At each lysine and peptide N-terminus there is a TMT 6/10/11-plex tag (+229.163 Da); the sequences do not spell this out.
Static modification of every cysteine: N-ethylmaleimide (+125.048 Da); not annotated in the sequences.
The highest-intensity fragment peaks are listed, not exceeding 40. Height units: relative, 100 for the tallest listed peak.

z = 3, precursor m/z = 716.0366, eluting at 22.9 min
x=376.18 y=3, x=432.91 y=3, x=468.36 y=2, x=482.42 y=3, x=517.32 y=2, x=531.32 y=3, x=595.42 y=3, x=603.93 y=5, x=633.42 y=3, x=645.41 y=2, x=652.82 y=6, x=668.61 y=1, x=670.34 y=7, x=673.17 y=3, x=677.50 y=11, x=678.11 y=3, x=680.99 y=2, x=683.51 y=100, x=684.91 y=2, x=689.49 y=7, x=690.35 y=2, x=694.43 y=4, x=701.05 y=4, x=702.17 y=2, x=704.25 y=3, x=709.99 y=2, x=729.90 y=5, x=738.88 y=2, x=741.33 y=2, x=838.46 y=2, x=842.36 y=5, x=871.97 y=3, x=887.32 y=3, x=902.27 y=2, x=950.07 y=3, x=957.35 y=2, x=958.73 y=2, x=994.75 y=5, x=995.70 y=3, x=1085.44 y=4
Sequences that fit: {"QRPAS(ph)LVQDTAPAETPR": 0.95}
Chemical formula: C85[13C]4H150N26[15N]O32P
Calculated monoisotopic mass: 2145.0782 Da
Bonds covered: 5 of 16
From protein: Heme oxygenase 1 (Hmox1, P14901)
Location: 238-254
Observed mass: 2145.088 Da
Fragment ions:
x=376.18 y=3 b5-98^2+, x=432.91 y=3 b6-98^2+, x=468.36 y=2 unassigned, x=482.42 y=3 b7-98^2+, x=517.32 y=2 unassigned, x=531.32 y=3 b7^2+, x=595.42 y=3 b8^2+, x=603.93 y=5 b9-98^2+, x=633.42 y=3 unassigned, x=645.41 y=2 unassigned, x=652.82 y=6 b9^2+, x=668.61 y=1 unassigned, x=670.34 y=7 y6, x=673.17 y=3 unassigned, x=677.50 y=11 unassigned, x=678.11 y=3 unassigned, x=680.99 y=2 unassigned, x=683.51 y=100 parent-98^3+, x=684.91 y=2 unassigned, x=689.49 y=7 unassigned, x=690.35 y=2 unassigned, x=694.43 y=4 unassigned, x=701.05 y=4 unassigned, x=702.17 y=2 unassigned, x=704.25 y=3 unassigned, x=709.99 y=2 unassigned, x=729.90 y=5 unassigned, x=738.88 y=2 unassigned, x=741.33 y=2 unassigned, x=838.46 y=2 unassigned, x=842.36 y=5 y8, x=871.97 y=3 unassigned, x=887.32 y=3 b14^2+, x=902.27 y=2 unassigned, x=950.07 y=3 unassigned, x=957.35 y=2 y9, x=958.73 y=2 unassigned, x=994.75 y=5 unassigned, x=995.70 y=3 unassigned, x=1085.44 y=4 y10

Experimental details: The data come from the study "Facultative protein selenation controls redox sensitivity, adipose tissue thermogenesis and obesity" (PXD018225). Sample: Mus musculus. The proteins underwent trypsin digestion. For these measurements the instrument was LTQ Orbitrap Velos and fragmentation was done by CID. The fragment scans are low resolution (about ±0.5 m/z).